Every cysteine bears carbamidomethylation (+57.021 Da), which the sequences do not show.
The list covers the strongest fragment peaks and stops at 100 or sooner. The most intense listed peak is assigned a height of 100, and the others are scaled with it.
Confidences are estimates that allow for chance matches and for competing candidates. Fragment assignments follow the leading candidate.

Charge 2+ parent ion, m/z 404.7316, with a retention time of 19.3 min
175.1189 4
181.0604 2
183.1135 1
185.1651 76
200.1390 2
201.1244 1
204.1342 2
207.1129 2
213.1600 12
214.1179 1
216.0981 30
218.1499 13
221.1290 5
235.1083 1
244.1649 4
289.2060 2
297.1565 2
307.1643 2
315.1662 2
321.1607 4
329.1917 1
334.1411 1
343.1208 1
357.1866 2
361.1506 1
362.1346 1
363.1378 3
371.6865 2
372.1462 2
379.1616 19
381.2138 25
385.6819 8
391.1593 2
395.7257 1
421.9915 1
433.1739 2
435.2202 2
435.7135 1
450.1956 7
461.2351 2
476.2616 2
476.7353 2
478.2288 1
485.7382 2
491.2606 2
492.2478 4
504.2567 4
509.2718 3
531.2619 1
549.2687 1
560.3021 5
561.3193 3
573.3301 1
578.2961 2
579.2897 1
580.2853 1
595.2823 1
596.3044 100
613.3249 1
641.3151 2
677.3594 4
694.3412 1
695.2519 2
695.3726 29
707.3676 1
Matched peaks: y2 at 218.1499; y3 at 381.2138; y4 at 509.2718; y5 at 596.3044; y6 at 695.3726; b2 at 213.1600; y2-H2O at 200.1390; y2-NH3 at 201.1244; y4-H2O at 491.2606; y4-NH3 at 492.2478; y5-H2O at 578.2961; y6-H2O at 677.3594; a2 at 185.1651; prec-H2O++ at 395.7257; int(YA-CO) at 207.1129; int(SQ) at 216.0981; int(YA) at 235.1083; int(VSQ-H2O) at 297.1565; int(VSQ) at 315.1662; int(SQY-H2O) at 361.1506; int(SQY) at 379.1616; int(SQYA) at 450.1956; int(VSQY) at 478.2288
Candidates, best first:
- LVSQYAK	99%
Modified residues: none | Formula: C37H61N9O11 | Calculated monoisotopic mass: 807.4491 Da | Precursor mass error: -0.5 ppm | Backbone bonds with an ion: 5 of 6 | Source protein: Thioredoxin domain-containing protein (aq_988, O67113) | Species: Aquifex aeolicus | Order not shown by the fragments: A6-K7

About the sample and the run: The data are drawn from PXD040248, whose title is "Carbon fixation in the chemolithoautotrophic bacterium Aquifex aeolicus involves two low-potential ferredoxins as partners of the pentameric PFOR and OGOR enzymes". Sample source (organism): Aquifex aeolicus. Sample conditions: strain: VF5; material: cells; medium: SME mineral medium with thiosulfate under H2/CO2; time: late exponential phase; extract: total protein extract (5% SDS), S-Trap digestion. The proteins underwent trypsin digestion. Instrument and fragmentation method: Q Exactive, HCD.